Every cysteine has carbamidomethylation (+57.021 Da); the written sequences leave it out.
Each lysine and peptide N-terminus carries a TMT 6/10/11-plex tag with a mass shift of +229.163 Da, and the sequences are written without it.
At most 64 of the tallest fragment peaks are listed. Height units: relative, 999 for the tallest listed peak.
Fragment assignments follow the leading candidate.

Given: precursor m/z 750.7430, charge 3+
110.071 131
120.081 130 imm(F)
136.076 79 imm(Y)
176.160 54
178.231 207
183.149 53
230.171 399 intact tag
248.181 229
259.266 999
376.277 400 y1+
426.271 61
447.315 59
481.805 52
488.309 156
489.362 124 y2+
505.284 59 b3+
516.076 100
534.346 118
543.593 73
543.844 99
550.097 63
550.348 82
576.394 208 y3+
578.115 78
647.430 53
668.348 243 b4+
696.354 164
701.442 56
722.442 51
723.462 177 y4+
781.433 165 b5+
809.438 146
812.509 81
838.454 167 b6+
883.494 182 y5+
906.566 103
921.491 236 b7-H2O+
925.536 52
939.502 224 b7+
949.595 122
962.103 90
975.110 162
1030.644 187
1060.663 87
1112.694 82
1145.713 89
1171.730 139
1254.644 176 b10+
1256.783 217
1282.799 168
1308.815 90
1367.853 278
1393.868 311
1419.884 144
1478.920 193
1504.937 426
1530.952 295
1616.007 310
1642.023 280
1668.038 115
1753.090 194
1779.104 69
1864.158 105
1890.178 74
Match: TSSYLGTISDICFSLK (high)
Elemental formula: C95[13C]8H166N20[15N]2O31S | Organism: Bacillus subtilis | Residues the ladder does not order: T1-S3, I8-D10

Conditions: Sampled organism(s): Bacillus subtilis PY79. Digestion protease: trypsin. Measurements were performed with Orbitrap Fusion as the instrument.